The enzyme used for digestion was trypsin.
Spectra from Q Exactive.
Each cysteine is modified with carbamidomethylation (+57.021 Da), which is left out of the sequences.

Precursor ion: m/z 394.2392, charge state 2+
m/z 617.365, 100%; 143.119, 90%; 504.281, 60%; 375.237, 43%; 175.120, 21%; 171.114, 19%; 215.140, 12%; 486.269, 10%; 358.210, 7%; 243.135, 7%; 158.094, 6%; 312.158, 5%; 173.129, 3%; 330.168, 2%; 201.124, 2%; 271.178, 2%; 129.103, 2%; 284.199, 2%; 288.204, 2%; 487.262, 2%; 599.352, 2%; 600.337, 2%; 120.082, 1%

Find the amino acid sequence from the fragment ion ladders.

Given a precursor m/z of 394.2392 and a charge of 2+, the neutral mass equals 786.464 Da.

Reading from the C-terminal end, the y series starts at water plus a proton (19.018):
y1 175.120: +156.102 = R
y2 288.204: +113.084 = L/I
y3 375.237: +87.033 = S
y4 504.281: +129.044 = E
y5 617.365: +113.084 = L/I
Step from the last y ion to MH+: 170.11 = possibly A + V, or G + L/I

Here is the b series, read from the N-terminus and starting from a proton (1.007):
b2 171.114: +170.107 = possibly A + V, or G + L/I
b3 284.199: +113.085 = L/I

Sequence with mass gaps: <gap 170.107>LESLR. Mass does not tell L from I, so L stands for either.

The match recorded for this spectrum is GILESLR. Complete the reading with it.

170.107: GI, 170.106 by calculation
The peptide's calculated mass is 786.460 Da.

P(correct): 99%
Fragment ions: {"617.365": "y5", "143.119": "a2", "504.281": "y4", "375.237": "y3", "175.120": "y1", "171.114": "b2", "215.140": "int(LE-CO)", "486.269": "y4-H2O", "358.210": "y3-NH3", "243.135": "int(LE)", "158.094": "y1-NH3", "312.158": "int(LES-H2O)", "173.129": "int(SL-CO)", "330.168": "int(LES)", "201.124": "int(SL)", "271.178": "y2-NH3", "284.199": "b3", "288.204": "y2", "599.352": "y5-H2O", "600.337": "y5-NH3"}